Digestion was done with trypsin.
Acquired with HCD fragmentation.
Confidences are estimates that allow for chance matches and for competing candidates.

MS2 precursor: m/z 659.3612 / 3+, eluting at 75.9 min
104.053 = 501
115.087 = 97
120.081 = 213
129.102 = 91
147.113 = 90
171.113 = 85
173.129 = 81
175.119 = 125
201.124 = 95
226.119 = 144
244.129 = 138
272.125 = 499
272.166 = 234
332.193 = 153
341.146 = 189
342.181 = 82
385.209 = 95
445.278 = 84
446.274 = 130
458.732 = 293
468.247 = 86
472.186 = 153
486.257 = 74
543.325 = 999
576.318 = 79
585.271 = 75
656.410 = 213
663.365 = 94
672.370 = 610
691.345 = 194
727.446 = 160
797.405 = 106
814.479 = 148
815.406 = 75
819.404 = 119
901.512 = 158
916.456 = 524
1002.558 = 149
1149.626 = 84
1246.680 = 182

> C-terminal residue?
Arginine, i.e. R.

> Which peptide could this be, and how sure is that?
  DGVLFTPPFTSSALPGITR [highly likely, 85%]

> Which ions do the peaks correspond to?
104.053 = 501 ?
115.087 = 97 ?
120.081 = 213 immonium F
129.102 = 91 ?
147.113 = 90 ?
171.113 = 85 int(GI)
173.129 = 81 ?
175.119 = 125 y1
201.124 = 95 ?
226.119 = 144 ?
244.129 = 138 a3
272.125 = 499 b3
272.166 = 234 y5 2+
332.193 = 153 ?
341.146 = 189 ?
342.181 = 82 int(PPF)
385.209 = 95 b4
445.278 = 84 ?
446.274 = 130 y4
458.732 = 293 ?
468.247 = 86 ?
472.186 = 153 ?
486.257 = 74 ?
543.325 = 999 y5
576.318 = 79 ?
585.271 = 75 ?
656.410 = 213 y6
663.365 = 94 y13-H2O 2+
672.370 = 610 y13 2+
691.345 = 194 ?
727.446 = 160 y7
797.405 = 106 ?
814.479 = 148 y8
815.406 = 75 ?
819.404 = 119 ?
901.512 = 158 y9
916.456 = 524 ?
1002.558 = 149 y10
1149.626 = 84 y11
1246.680 = 182 y12

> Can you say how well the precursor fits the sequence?
Against the calculated m/z of 659.3544, the error is +10.3 ppm.